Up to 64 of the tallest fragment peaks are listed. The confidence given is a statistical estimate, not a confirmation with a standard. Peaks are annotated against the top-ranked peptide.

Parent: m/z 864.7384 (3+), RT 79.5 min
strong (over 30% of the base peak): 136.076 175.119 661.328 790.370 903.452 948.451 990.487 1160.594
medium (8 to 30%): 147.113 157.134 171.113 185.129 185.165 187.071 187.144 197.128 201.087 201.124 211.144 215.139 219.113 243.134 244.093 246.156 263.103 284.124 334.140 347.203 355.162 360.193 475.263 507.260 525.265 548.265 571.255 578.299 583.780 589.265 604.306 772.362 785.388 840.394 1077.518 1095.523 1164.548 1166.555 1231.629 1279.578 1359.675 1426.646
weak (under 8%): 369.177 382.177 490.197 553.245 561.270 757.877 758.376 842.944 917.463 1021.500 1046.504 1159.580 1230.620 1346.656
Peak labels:
- 175.119: y1 +R
- 246.156: y2 +A
- 347.203: y3 +T
- 475.263: y4 +Q
- 604.306: y5 +E
- 661.328: y6 +G
- 790.370: y7 +E
- 903.452: y8 +I
- 990.487: y9 +S
- 1077.518: y10 +S
- 1164.548: y11 +S
- 1279.578: y12 +D
- 1426.646: y13 +F
- 490.197: b5
- 589.265: b6 +V
- 785.388: b8 +PV
- 948.451: b9 +Y
- 1095.523: b10 +F
- 1166.555: b11 +A
- 772.362: y7-H2O
- 525.265: b6-CH4SO
- 571.255: b6-H2O
- 561.270: a6
- 187.071: int. EG
- 197.128: int. VP
- 201.124: int. SI
- 215.139: int. IE-CO
- 219.113: int. FA
- 243.134: int. IE
- 263.103: int. FD
- 334.140: int. AFD
- 360.193: int. PVY
- 382.177: int. YFA
- 507.260: int. PVYF
- 578.299: int. PVYFA
- 136.076: imm. Y
Candidate: TSGPM(+15.99)VPVYFAFDSSSIEGEQTAR
ID confidence: 99%
Elemental formula: C113H170N28O40S
Calculated monoisotopic mass: 2591.1850 Da
Precursor error: +3.2 ppm
Intensity explained: 74%
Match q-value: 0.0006
Residues whose order the peaks leave open: T1-M5, P7-V8

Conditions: The peptides result from digestion with trypsin. MS used: Q Exactive.